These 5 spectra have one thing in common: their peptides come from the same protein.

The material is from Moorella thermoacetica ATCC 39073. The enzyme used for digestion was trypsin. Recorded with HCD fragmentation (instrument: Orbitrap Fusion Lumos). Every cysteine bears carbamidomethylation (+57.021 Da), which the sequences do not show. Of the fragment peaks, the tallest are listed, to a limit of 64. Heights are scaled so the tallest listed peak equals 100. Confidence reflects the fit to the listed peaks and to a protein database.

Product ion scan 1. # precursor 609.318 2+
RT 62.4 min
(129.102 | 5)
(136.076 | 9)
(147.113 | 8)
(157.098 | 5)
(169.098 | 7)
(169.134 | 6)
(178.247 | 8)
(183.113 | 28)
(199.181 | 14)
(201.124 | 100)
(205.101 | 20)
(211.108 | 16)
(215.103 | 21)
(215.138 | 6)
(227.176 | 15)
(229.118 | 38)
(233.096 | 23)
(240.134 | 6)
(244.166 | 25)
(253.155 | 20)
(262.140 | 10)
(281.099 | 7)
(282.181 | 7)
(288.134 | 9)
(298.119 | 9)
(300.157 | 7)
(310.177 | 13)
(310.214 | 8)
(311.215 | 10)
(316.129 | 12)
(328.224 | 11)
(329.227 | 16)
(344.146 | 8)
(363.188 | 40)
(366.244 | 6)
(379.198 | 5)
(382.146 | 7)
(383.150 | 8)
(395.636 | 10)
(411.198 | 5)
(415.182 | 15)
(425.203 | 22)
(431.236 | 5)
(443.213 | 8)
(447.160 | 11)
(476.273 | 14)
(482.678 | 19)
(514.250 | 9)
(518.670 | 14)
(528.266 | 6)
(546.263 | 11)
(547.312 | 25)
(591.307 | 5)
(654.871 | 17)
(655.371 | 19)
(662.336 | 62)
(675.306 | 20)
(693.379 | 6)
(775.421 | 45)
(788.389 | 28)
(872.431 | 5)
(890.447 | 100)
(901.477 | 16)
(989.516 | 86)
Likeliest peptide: EVVDIDAITDK, probability 99%
Interpreted peaks: y1 at 147.11, y2 at 262.14, y3 at 363.19, y4 at 476.27, y5 at 547.31, y6 at 662.34, y7 at 775.42, y8 at 890.45, y9 at 989.52, b2 at 229.12, b4 at 443.21, y1-H2O at 129.10, y8-H2O at 872.43, b2-H2O at 211.11, b3-H2O at 310.18, b4-H2O at 425.20, a2 at 201.12, int VD at 215.10, int IT at 215.14, int IDA at 300.16, int DID at 344.15, int DIDA at 415.18

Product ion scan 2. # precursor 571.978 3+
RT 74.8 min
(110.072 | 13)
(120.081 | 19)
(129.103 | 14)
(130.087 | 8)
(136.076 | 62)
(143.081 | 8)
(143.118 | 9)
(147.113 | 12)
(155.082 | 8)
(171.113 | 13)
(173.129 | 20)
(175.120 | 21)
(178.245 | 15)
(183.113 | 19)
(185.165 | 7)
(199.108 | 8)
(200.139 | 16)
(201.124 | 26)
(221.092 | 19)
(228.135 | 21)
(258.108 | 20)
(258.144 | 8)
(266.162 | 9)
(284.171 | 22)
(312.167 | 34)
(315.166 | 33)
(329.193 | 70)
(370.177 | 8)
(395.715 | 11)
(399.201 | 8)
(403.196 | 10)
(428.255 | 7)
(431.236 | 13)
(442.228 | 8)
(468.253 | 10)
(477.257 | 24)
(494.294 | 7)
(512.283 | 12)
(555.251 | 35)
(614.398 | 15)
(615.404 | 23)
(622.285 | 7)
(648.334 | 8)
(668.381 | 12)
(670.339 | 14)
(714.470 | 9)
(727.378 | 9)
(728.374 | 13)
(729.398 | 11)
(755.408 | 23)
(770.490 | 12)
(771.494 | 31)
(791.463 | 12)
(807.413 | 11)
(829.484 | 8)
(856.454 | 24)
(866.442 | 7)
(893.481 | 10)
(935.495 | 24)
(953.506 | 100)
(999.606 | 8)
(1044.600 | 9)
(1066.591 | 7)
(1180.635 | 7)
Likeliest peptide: YGISINLPTSGVIDHK, probability 99%
Interpreted peaks: y1 at 147.11, y2 at 284.17, y3 at 399.20, y4 at 512.28, y7 at 755.41, y8 at 856.45, y9 at 953.51, y9^2 at 477.26, y10 at 1066.59, y11 at 1180.64, b2 at 221.09, b6 at 648.33, y1-H2O at 129.10, y1-NH3 at 130.09, y2-H2O at 266.16, y9-H2O at 935.50, y9-H2O^2 at 468.25, b4-H2O at 403.20, int GIS at 258.14, int SIN at 315.17, int PTSGV at 442.23, imm. H at 110.07, imm. Y at 136.08

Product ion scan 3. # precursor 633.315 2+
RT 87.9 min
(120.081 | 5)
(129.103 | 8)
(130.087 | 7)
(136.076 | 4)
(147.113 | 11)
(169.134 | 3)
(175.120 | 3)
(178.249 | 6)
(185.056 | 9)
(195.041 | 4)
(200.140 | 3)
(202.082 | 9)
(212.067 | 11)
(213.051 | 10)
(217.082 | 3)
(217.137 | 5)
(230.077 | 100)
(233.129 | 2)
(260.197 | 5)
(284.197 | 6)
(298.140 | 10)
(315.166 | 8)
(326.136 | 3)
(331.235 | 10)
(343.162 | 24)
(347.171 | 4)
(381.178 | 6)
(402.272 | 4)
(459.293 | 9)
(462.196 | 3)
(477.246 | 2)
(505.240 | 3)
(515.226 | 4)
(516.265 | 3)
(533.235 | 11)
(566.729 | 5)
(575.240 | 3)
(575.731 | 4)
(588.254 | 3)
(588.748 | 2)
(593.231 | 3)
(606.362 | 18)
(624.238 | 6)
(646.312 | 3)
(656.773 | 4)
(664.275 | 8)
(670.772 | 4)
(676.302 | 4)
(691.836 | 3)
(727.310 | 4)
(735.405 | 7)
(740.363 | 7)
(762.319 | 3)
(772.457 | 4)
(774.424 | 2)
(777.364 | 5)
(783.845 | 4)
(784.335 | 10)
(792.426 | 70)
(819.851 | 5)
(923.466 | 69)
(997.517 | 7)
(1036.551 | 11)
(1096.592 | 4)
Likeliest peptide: DNIMGEFGAAIK, probability 99%
Interpreted peaks: y1 at 147.11, y2 at 260.20, y3 at 331.24, y4 at 402.27, y5 at 459.29, y6 at 606.36, y7 at 735.41, y8 at 792.43, y9 at 923.47, y10 at 1036.55, b2 at 230.08, b3 at 343.16, y1-H2O at 129.10, y1-NH3 at 130.09, b2-H2O at 212.07, b2-NH3 at 213.05, b3-NH3 at 326.14, a2 at 202.08, a3 at 315.17, int FGAA at 347.17, imm. F at 120.08

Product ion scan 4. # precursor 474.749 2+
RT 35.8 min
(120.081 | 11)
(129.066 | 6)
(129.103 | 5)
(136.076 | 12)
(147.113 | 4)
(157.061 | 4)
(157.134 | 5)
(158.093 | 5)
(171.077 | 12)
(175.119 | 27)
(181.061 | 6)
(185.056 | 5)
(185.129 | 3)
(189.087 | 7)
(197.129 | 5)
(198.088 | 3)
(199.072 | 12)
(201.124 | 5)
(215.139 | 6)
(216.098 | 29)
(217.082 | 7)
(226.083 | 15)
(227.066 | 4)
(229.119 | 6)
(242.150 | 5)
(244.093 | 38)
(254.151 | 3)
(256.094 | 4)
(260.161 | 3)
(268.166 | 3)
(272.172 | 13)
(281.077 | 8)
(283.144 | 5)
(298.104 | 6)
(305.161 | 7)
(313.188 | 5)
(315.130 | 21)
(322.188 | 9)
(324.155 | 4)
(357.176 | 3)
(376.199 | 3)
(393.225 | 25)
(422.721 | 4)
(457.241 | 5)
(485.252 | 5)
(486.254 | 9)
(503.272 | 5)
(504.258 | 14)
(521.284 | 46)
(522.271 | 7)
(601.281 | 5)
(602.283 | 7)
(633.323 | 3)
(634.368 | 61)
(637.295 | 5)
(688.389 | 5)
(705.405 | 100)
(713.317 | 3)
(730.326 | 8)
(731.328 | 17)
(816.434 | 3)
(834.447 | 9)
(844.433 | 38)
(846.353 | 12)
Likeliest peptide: NEALQAFR, probability 99%
Interpreted peaks: y1 at 175.12, y2 at 322.19, y3 at 393.23, y4 at 521.28, y5 at 634.37, y6 at 705.41, y7 at 834.45, b2 at 244.09, b3 at 315.13, y1-NH3 at 158.09, y2-NH3 at 305.16, y3-NH3 at 376.20, y4-H2O at 503.27, y4-NH3 at 504.26, y7-H2O at 816.43, b2-H2O at 226.08, b2-NH3 at 227.07, b3-NH3 at 298.10, a2 at 216.10, int AL-CO at 157.13, int AL at 185.13, int LQ at 242.15, int ALQ at 313.19, imm. F at 120.08

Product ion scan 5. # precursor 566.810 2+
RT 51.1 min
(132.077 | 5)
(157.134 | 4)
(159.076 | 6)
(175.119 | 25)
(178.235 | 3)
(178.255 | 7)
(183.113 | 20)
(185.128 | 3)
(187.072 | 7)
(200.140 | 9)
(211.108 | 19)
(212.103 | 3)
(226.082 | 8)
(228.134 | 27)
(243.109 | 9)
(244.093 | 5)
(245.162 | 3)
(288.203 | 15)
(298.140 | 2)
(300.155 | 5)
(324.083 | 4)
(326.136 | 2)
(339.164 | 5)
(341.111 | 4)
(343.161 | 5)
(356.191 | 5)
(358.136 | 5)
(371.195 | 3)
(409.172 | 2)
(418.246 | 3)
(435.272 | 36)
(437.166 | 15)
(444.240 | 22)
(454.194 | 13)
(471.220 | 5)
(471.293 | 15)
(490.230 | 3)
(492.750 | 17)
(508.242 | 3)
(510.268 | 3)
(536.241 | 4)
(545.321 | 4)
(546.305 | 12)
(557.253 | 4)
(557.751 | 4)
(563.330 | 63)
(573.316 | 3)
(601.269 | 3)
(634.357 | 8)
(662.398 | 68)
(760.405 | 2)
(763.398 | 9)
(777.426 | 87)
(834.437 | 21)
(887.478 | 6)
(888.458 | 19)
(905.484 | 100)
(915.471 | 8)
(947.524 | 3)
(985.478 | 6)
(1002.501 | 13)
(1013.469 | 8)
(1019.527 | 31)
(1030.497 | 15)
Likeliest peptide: LNQDVQFLR, probability 99%
Interpreted peaks: y1 at 175.12, y2 at 288.20, y3 at 435.27, y4 at 563.33, y5 at 662.40, y6 at 777.43, y7 at 905.48, y8 at 1019.53, y8^2 at 510.27, b2 at 228.13, b3 at 356.19, b4 at 471.22, y3-NH3 at 418.25, y4-H2O at 545.32, y4-NH3 at 546.31, y6-NH3 at 760.41, y7-H2O at 887.48, y7-NH3 at 888.46, y7-H2O^2 at 444.24, y8-NH3 at 1002.50, b2-NH3 at 211.11, b3-NH3 at 339.16, b4-NH3 at 454.19, a2 at 200.14, int NQ at 243.11, int QD at 244.09, int QDV at 343.16, int NQD at 358.14, int DVQF at 490.23
Likely co-fragmented peptide: DALAEYPNIK, charge 2, m/z 567.30; its peaks: b2 at 187.07, b3 at 300.16, b4 at 371.20, y4 at 471.29, y5 at 634.36, y6 at 763.40, y7 at 834.44, y8 at 947.52

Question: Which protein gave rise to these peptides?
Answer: AAA+ ATPase domain-containing protein (Moth_0638, Q2RKS3).

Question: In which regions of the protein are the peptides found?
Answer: EVVDIDAITDK (15-25), YGISINLPTSGVIDHK (133-148), LNQDVQFLR (186-194), DNIMGEFGAAIK (659-670), NEALQAFR (825-832).

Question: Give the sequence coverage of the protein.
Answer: Coverage = 56/1203 residues = 5%.